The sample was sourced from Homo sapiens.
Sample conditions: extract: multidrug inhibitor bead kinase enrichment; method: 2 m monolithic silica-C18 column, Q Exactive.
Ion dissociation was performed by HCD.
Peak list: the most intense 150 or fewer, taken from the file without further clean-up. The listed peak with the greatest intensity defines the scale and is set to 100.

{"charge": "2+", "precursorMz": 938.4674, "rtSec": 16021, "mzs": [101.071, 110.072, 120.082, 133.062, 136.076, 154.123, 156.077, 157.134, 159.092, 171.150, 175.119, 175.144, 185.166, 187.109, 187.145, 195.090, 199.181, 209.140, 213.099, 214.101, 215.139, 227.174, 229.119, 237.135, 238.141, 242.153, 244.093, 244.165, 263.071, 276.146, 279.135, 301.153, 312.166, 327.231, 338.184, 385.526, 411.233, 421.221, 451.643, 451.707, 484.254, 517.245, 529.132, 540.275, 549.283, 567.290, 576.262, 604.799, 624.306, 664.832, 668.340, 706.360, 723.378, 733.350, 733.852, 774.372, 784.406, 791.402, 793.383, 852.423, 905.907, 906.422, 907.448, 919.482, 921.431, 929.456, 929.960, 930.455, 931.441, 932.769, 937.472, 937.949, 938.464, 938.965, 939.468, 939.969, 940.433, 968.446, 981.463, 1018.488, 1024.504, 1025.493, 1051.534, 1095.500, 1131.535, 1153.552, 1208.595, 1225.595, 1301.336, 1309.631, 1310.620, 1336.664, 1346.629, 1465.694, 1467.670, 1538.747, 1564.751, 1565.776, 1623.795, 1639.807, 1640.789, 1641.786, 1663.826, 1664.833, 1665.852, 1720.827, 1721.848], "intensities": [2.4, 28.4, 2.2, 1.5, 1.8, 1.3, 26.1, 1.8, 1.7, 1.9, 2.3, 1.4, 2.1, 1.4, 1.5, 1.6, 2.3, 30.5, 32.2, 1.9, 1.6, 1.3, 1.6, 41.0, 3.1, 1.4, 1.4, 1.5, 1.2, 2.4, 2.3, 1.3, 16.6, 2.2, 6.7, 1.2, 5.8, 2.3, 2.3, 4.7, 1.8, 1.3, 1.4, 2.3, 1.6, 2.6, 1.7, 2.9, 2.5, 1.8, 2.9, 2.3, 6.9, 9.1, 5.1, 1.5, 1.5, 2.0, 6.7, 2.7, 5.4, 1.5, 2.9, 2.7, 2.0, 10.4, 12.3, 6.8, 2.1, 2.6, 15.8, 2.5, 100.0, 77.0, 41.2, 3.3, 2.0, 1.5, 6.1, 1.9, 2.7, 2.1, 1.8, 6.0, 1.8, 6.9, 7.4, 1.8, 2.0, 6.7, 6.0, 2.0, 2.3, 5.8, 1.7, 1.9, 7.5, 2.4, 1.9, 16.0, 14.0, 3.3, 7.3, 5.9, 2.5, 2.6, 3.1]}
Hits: {"HVTTQGVEENIQEVVGH": "confident, 99%"}
Mods: none; Precursor mass error: +4.3 ppm; Explained intensity: 79%; Cleavages seen: 14 of 16; Source protein: Conserved oligomeric Golgi complex subunit 6 (COG6, Q9Y2V7); Position in protein: 332-348; Residues whose order the peaks leave open: H1-V2, T4-Q5
Fragment ions: 101.07 = imm Q, 110.07 = imm H, 156.08 = y(1), 209.14 = a(2), 213.10 = y(2), 214.10 = y(2) M+1, 229.12 = int. VE, 237.14 = b(2), 238.14 = b(2) M+1, 244.09 = int. EN, 312.17 = y(3), 338.18 = b(3), 411.23 = y(4), 421.22 = b(4)-18, 540.28 = y(5), 549.28 = b(5)-18, 567.29 = b(5), 604.80 = b(11)^2, 624.31 = b(6), 668.34 = y(6), 706.36 = b(7)-17, 723.38 = b(7), 733.35 = b(13)^2, 733.85 = b(13)^2 M+1, 774.37 = b(14)-17^2, 852.42 = b(8), 929.46 = prec-18^2, 929.96 = prec-18^2 M+1, 930.46 = prec-18^2 M+2, 938.46 = prec^2, 938.97 = prec^2 M+1, 939.47 = prec^2 M+2, 939.97 = prec^2 M+3, 981.46 = b(9), 1024.50 = y(9), 1095.50 = b(10), 1153.55 = y(10), 1208.60 = b(11), 1309.63 = y(12), 1336.66 = b(12), 1465.69 = b(13), 1538.75 = y(14), 1564.75 = b(14), 1639.81 = y(15), 1663.83 = b(15), 1664.83 = b(15) M+1, 1720.83 = b(16), 1721.85 = y(16)-17